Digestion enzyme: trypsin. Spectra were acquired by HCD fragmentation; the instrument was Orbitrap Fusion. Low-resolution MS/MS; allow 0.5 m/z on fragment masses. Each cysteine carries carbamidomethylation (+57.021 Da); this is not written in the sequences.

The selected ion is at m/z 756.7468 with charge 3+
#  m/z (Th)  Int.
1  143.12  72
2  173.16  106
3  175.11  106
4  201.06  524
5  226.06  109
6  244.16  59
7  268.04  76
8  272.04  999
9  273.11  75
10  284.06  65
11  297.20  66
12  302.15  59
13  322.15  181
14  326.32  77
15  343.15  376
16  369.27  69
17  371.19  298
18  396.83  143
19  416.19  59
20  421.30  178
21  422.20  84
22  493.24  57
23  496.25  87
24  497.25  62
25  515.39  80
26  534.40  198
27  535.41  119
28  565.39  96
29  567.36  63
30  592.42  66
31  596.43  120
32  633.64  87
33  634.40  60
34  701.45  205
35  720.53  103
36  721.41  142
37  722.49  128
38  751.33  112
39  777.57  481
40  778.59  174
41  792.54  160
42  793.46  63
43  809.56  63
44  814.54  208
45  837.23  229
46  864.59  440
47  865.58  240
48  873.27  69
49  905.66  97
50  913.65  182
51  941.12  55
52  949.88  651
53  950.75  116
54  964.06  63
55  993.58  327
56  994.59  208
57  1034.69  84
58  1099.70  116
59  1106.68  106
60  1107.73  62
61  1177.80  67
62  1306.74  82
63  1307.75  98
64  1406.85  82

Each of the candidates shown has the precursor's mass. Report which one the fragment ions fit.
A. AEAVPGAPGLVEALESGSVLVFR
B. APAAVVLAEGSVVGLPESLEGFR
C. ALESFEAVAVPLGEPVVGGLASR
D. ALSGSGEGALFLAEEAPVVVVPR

AEAVPGAPGLVEALESGSVLVFR, choice A. Compare the matched b and y ions: 21 for A, 3 for B, 2 for C and 4 for D.

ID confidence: 99%
Peak identities: 173.16 = a2; 175.11 = y1; 201.06 = b2; 244.16 = a3; 268.04 = y4(2+); 272.04 = b3; 322.15 = y2; 343.15 = a4; 371.19 = b4; 421.30 = y3; 534.40 = y4; 596.43 = b7; 633.64 = y5; 720.53 = y6; 777.57 = y7; 778.59 = y7 iso1; 809.56 = b18-18(2+); 837.23 = y16(2+); 864.59 = y8; 865.58 = y8 iso1; 949.88 = y19(2+); 993.58 = y9; 994.59 = y9 iso1; 1034.69 = y21(2+); 1106.68 = y10; 1107.73 = y10 iso1; 1177.80 = y11; 1306.74 = y12